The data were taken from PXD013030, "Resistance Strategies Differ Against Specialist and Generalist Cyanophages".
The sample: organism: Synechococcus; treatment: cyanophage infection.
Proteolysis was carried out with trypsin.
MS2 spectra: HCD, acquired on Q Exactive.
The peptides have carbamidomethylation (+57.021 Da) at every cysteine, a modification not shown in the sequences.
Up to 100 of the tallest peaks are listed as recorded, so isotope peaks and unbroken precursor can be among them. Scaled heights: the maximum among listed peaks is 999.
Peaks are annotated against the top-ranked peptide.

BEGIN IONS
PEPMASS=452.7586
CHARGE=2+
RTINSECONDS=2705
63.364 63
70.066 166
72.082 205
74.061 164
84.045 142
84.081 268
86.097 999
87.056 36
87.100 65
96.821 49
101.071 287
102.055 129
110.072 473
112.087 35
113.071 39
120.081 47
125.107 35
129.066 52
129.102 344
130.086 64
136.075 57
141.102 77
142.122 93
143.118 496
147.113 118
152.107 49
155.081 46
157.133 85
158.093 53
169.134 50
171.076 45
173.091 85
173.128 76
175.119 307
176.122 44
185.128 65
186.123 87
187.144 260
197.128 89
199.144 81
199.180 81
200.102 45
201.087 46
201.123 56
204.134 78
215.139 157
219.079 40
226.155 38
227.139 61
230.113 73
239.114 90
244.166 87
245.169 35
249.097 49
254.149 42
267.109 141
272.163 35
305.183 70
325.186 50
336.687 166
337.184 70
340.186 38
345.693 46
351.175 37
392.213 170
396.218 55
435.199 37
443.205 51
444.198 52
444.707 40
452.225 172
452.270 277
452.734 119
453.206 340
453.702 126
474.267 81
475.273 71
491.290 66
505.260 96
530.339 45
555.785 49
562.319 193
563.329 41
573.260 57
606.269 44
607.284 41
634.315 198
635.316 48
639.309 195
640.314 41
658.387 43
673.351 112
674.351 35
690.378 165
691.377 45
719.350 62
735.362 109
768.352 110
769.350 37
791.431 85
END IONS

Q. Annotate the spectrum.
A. immonium V = 72.082 | immonium T = 74.061 | immonium Q-17 = 84.045 | immonium K-17 = 84.081 | immonium L/I = 86.097 | immonium L/I isotope = 87.100 | immonium Q = 101.071 | y1-18 = 129.102 | y1-17 = 130.086 | y1 = 147.113 | y2-18 = 186.123 | a2 = 187.144 | b2-18 = 197.128 | y2 = 204.134 | b2 = 215.139 | y3 = 305.183 | b3-18 = 325.186 | y7-18^2 = 336.687 | y7^2 = 345.693 | y4 = 392.213 | y8^2 = 396.218 | y6 = 562.319 | y7-17 = 673.351 | y7-17 isotope = 674.351 | y7 = 690.378 | y7 isotope = 691.377 | y8 = 791.431

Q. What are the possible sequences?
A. LTQAVSTGK
Match probability: 0.99